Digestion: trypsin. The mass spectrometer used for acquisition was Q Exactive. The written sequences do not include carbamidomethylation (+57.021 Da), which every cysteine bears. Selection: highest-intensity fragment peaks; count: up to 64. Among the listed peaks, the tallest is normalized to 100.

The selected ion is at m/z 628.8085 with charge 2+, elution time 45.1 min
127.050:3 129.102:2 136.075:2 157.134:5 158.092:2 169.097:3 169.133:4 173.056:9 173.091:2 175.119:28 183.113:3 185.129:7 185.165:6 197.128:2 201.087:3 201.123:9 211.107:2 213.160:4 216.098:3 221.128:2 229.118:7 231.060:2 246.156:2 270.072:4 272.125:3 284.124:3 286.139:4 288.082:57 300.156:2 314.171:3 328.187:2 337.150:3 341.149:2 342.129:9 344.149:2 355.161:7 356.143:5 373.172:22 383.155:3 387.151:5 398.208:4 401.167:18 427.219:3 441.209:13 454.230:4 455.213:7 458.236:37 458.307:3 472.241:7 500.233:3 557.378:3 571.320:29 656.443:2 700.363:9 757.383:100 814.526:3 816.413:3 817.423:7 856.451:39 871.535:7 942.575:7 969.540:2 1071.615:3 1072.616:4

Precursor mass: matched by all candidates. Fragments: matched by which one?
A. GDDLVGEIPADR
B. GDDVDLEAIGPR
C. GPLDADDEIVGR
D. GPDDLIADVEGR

Answer: A
Matches among the b and y ions: 11 for A, 5 for B, 2 for C and 1 for D.

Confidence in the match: 99%
Fragment assignments: y7 757.383, b3 288.082, y8 856.451, y4 458.236, y5 571.320, y1 175.119, a4 373.172, b4 401.167, y4-NH3 441.209, b2 173.056, internal-DL-CO 201.123, y6 700.363, internal-DL 229.118, a5 472.241, internal-LV-CO 185.165, b3-H2O 270.072, internal-LV 213.160, internal-VGE 286.139, b5 500.233, internal-PA 169.097, internal-PAD 284.124, b4-H2O 383.155, internal-GEI 300.156, y9 969.540, internal-DLV 328.187, y1-NH3 158.092, internal-DDL 344.149, internal-DD 231.060
Likely also present: IAEAGGTVVLVAR, 2+, precursor 628.37. Ions: b2 185.129, y2 246.156, b3 314.171, y4 458.307, y5 557.378, y6 656.443, y8 814.526, y9 871.535, y10 942.575, y11 1071.615